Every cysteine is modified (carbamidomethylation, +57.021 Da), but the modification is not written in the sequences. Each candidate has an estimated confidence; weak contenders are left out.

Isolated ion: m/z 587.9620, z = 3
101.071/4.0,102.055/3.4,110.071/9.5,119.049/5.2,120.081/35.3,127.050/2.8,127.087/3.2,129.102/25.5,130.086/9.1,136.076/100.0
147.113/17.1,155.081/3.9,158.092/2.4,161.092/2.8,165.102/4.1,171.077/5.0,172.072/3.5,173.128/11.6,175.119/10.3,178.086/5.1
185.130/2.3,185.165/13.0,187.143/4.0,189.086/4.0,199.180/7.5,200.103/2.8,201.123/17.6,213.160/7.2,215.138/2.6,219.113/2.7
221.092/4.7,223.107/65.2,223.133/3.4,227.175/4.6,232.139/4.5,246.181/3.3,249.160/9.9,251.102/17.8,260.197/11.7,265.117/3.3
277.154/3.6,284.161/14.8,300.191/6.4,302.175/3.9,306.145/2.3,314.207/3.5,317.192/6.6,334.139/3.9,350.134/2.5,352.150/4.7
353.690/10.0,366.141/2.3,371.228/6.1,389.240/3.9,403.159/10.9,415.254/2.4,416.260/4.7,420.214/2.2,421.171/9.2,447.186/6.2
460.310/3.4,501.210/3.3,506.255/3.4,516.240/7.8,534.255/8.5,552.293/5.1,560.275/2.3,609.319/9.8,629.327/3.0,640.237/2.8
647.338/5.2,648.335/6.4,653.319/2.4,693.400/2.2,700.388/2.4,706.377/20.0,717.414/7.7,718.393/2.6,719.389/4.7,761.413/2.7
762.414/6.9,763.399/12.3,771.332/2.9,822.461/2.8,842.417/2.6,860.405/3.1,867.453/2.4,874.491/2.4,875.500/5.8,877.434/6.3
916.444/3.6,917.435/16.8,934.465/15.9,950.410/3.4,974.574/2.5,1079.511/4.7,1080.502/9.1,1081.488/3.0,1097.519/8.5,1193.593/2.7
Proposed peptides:
1. SYTSILYGNGPGYELK (99%)
Molecular formula: C81H120N18O26
Share of listed intensity explained: 66%
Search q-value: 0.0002
Taxon: Mus musculus
Neutral mass: 1760.864 Da
Stretches of unproven order: S1-Y2, S4-L6
Matched peaks: 102.055: imm(E), 127.087: internal GP-CO, 129.102: y1-H2O+, 130.086: y1-NH3+, 136.076: imm(Y), 147.113: y1+, 155.081: internal GP, 161.092: internal TS-CO, 171.077: internal TS-H2O, 172.072: internal GN, 173.128: internal SI-CO, 189.086: internal TS, 199.180: internal IL-CO, 201.123: internal SI, 221.092: internal YG, 223.107: a2+, 227.175: internal IL, 249.160: internal LY-CO, 251.102: b2+, 260.197: y2+, 265.117: internal YT, 277.154: internal LY, 314.207: internal SIL, 334.139: b3-H2O+, 350.134: internal GYE, 352.150: b3+, 353.690: y6++, 371.228: y3-H2O+, 389.240: y3+, 415.254: internal TSIL, 421.171: b4-H2O+, 447.186: internal PGYE, 534.255: b5-H2O+, 552.293: y4+, 560.275: internal PGYEL, 609.319: y5+, 647.338: b6-H2O+, 706.377: y6+, 763.399: y7+, 860.405: y8-NH3+, 877.434: y8+, 916.444: y9-H2O+, 917.435: y9-NH3+, 934.465: y9+, 1079.511: y10-H2O+, 1080.502: y10-NH3+, 1097.519: y10+, 1193.593: y11-NH3+

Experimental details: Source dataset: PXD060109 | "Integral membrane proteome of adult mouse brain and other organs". The sample is from Mus musculus. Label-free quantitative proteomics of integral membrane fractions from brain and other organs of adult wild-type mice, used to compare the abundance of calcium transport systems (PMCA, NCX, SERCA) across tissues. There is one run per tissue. Experimental condition: genotype: wild type; material: intestine; extract: integral membrane fraction (carbonate-extracted); time: adult. Digestion enzyme: trypsin.